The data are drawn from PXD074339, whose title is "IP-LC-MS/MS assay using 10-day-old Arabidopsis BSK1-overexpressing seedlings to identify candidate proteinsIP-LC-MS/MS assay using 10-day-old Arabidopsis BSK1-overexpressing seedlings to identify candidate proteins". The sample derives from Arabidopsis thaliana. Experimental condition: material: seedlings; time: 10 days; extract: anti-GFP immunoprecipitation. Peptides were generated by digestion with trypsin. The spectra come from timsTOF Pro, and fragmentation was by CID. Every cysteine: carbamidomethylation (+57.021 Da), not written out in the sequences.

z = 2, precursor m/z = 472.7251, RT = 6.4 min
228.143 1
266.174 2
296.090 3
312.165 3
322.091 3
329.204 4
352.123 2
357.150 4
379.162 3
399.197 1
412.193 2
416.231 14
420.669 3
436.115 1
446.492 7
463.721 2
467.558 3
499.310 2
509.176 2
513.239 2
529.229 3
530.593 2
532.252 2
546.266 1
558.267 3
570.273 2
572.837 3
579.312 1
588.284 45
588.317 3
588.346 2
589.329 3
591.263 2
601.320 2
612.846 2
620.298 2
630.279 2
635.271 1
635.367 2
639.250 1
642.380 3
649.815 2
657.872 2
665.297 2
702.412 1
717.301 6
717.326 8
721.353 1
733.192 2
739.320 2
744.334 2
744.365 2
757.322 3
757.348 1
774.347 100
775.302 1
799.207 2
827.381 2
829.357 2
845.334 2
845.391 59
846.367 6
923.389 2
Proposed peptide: VAGEGDSGPR [near certain]
Modifications: none; Chemical formula: C37H61N13O16; Mass error: -0.3 ppm; Cleavages seen: 6 of 9; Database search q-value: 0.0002; Neutral mass: 943.436 Da
Identified fragments:
228.143 1 = ?
266.174 2 = ?
296.090 3 = ?
312.165 3 = y3-NH3
322.091 3 = ?
329.204 4 = y3
352.123 2 = ?
357.150 4 = ?
379.162 3 = y8-NH3^2
399.197 1 = y4-NH3
412.193 2 = ?
416.231 14 = y4
420.669 3 = ?
436.115 1 = ?
446.492 7 = ?
463.721 2 = prec-H2O^2
467.558 3 = ?
499.310 2 = ?
509.176 2 = ?
513.239 2 = ?
529.229 3 = b6
530.593 2 = ?
532.252 2 = ?
546.266 1 = ?
558.267 3 = ?
570.273 2 = y6-H2O
572.837 3 = ?
579.312 1 = ?
588.284 45 = y6
588.317 3 = ?
588.346 2 = ?
589.329 3 = ?
591.263 2 = ?
601.320 2 = ?
612.846 2 = ?
620.298 2 = ?
630.279 2 = ?
635.271 1 = ?
635.367 2 = ?
639.250 1 = ?
642.380 3 = ?
649.815 2 = ?
657.872 2 = ?
665.297 2 = ?
702.412 1 = ?
717.301 6 = ?
717.326 8 = y7
721.353 1 = ?
733.192 2 = ?
739.320 2 = ?
744.334 2 = ?
744.365 2 = ?
757.322 3 = y8-NH3
757.348 1 = ?
774.347 100 = y8
775.302 1 = ?
799.207 2 = ?
827.381 2 = y9-H2O
829.357 2 = ?
845.334 2 = ?
845.391 59 = y9
846.367 6 = ?
923.389 2 = ?